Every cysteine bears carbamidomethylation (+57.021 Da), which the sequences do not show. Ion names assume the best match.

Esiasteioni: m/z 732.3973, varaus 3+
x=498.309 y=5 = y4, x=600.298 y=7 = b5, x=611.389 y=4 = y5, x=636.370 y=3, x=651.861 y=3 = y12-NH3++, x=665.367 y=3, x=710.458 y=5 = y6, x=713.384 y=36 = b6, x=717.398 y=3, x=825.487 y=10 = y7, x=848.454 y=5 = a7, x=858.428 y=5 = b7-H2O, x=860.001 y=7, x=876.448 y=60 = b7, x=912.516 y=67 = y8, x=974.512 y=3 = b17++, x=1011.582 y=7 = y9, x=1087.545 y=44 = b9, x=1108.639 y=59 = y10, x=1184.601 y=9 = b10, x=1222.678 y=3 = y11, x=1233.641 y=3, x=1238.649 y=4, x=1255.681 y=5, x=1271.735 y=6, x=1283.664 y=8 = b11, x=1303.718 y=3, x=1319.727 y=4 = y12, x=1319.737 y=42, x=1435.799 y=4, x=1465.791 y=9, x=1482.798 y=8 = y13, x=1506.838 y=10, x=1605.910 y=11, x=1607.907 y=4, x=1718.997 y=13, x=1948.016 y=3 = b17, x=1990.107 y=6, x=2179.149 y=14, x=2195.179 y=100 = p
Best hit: KDDIQLYPNPVSDVLHITK [0.99]
Modified residues: none
Mass error: +3.0 ppm
Bond coverage: 12 of 18
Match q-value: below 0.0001
Source protein: T9SS C-terminal target domain-containing protein (D1632_15930, A0A3M7L8W7)
Species: Chryseobacterium nematophagum
Neutral mass: 2194.170 Da
Residues whose order the peaks leave open: K1-Q5, H16-I17, T18-K19

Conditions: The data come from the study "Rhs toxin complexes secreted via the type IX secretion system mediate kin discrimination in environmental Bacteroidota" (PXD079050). The specimen is from Chryseobacterium nematophagum. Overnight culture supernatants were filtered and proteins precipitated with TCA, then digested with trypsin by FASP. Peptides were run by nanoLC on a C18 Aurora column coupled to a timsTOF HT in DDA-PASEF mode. The sample: material: culture supernatant (secreted proteins); genotype: wild type; time: overnight culture; extract: TCA precipitation. Proteolysis: trypsin. Data acquired on timsTOF HT.